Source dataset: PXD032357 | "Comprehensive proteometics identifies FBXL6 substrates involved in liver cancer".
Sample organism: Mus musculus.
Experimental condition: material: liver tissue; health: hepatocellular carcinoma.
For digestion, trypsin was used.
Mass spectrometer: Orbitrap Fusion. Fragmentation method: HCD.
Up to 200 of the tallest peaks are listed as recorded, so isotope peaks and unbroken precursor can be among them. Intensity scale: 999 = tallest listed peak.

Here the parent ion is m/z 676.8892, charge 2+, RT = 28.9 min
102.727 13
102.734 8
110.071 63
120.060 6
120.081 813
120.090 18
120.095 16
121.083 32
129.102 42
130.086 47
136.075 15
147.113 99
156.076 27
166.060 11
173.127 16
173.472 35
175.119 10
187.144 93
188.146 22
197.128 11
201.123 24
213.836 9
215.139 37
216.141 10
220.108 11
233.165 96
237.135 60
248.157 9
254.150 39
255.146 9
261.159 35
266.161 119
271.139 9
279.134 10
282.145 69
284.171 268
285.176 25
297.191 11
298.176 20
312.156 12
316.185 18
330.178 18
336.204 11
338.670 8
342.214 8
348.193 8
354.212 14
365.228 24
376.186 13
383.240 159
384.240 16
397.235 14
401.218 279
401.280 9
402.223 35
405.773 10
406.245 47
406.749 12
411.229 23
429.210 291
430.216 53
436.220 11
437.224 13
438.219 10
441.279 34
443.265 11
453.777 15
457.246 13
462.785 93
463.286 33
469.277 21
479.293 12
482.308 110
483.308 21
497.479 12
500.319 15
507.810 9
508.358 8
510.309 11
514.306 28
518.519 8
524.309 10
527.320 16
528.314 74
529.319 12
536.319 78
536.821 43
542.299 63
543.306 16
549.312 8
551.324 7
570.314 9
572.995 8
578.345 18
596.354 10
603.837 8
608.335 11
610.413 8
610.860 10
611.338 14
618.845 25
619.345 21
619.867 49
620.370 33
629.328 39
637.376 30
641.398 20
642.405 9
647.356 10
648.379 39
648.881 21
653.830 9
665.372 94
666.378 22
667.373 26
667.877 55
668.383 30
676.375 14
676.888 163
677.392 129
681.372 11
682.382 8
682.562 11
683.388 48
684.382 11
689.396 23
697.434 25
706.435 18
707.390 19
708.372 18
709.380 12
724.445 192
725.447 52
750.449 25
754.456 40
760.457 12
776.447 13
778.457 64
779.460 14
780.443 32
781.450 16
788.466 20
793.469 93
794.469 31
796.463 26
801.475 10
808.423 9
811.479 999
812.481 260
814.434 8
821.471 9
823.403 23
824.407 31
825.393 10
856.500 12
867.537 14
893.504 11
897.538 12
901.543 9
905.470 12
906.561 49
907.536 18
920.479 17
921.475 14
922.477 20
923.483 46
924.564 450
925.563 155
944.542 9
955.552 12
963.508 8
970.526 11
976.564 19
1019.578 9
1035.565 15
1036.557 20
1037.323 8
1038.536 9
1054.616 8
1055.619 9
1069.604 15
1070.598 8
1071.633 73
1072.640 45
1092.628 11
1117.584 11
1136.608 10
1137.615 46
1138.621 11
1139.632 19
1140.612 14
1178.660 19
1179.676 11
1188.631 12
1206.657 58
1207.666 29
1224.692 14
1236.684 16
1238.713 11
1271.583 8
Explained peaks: 147.113 y1 +K, 284.171 y2 +H, 383.240 y3 +V, 482.308 y4 +V, 724.445 y5 +K[GG], 811.479 y6 +S, 406.245 y6++, 924.564 y7 +L, 462.785 y7++, 1071.633 y8 +F, 536.319 y8++, 282.145 b3 +[Gln->pyro-Glu]-QGL, 429.210 b4 +F, 542.299 b5 +L, 629.328 b6 +S, 970.526 b8 +K[GG]V, 1069.604 b9 +V, 1206.657 b10 +H, 603.837 b10++, 129.102 y1-H2O, 130.086 y1-NH3, 266.161 y2-H2O, 365.228 y3-H2O, 354.212 y5-NH3++, 793.469 y6-H2O, 397.235 y6-H2O++, 907.536 y7-NH3, 453.777 y7-H2O++, 254.150 a3, 401.218 a4, 514.306 a5, 1178.660 a10, 667.877 parent-H2O++, 676.888 parent++, 173.127 LS-CO internal, 201.123 LS internal, 233.165 LF-CO internal, 237.135 VH internal, 261.159 LF internal, 330.178 SK[GG] internal, 336.204 VVH internal, 342.214 K[GG]V internal, 348.193 FLS internal, 441.279 K[GG]VV internal, 528.314 SK[GG]VV internal, 578.345 K[GG]VVH internal, 110.071 imm. H, 120.081 imm. F, 121.083 imm. F 13C, 285.176 y2 13C, 384.240 y3 13C, 402.223 a4 13C, 406.749 y6++ 13C, 430.216 b4 13C, 463.286 y7++ 13C, 483.308 y4 13C, 529.319 SK[GG]VV internal 13C, 536.821 y8++ 13C, 543.306 b5 13C, 668.383 parent-H2O++ 13C, 677.392 parent++ 13C, 725.447 y5 13C, 794.469 y6-H2O 13C, 812.481 y6 13C, 925.563 y7 13C, 1072.640 y8 13C, 1207.666 b10 13C
Putative peptide: [Gln->pyro-Glu]-QGLFLSK[GG]VVHK, near certain, 99%
Modifications: cyclisation to pyroglutamate on the N-terminus and a diglycine remnant of ubiquitin on K7
Formula: C63H101N17O16
Error: +1.9 ppm
Explained intensity: 73%
Bond coverage: 8 of 10